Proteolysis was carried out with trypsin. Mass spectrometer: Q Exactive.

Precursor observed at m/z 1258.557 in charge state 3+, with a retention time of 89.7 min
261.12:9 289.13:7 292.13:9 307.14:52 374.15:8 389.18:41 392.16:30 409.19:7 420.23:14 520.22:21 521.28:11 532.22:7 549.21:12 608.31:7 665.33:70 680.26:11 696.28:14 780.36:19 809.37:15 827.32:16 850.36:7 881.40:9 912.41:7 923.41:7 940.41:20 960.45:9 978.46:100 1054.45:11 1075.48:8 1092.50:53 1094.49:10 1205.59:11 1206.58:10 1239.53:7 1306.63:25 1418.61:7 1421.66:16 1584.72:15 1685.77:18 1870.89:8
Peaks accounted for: 261.12 is internal-PY; 289.13 is y2-H2O; 292.13 is internal-YQ; 307.14 is y2; 374.15 is b3-H2O; 389.18 is internal-PYQ; 392.16 is b3; 420.23 is y3; 520.22 is b4; 521.28 is y4; 549.21 is internal-PYQC[Carbamidomethyl]; 608.31 is y5; 665.33 is y6; 680.26 is b5; 696.28 is internal-PYQC[Carbamidomethyl]F; 780.36 is y7; 809.37 is internal-PYQC[Carbamidomethyl]FI; 827.32 is b6; 881.40 is y8; 912.41 is a7; 940.41 is b7; 960.45 is y9-H2O; 978.46 is y9; 1054.45 is b8; 1075.48 is y10-NH3; 1092.50 is y10; 1205.59 is y11; 1239.53 is b10; 1306.63 is y12; 1421.66 is y13; 1584.72 is y14; 1685.77 is y15; 1870.89 is y17
First choice: MPYQC[Carbamidomethyl]FINGQFTDADDGKTYDTINPTDGSTIC[Carbamidomethyl]K
P(correct): 99%
Modifications: carbamidomethylation on C5 and carbamidomethylation on C32
Formula: C161H241N41O58S3
Theoretical neutral mass: 3772.6331 Da
Share of listed intensity explained: 92%
Backbone bonds with an ion: 22 of 32
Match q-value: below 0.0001
Observed mass: 3772.649 Da
Order not fixed by the main ion series: M1-Y3, G9-Q10, F11-D16, G17-K18, C32-K33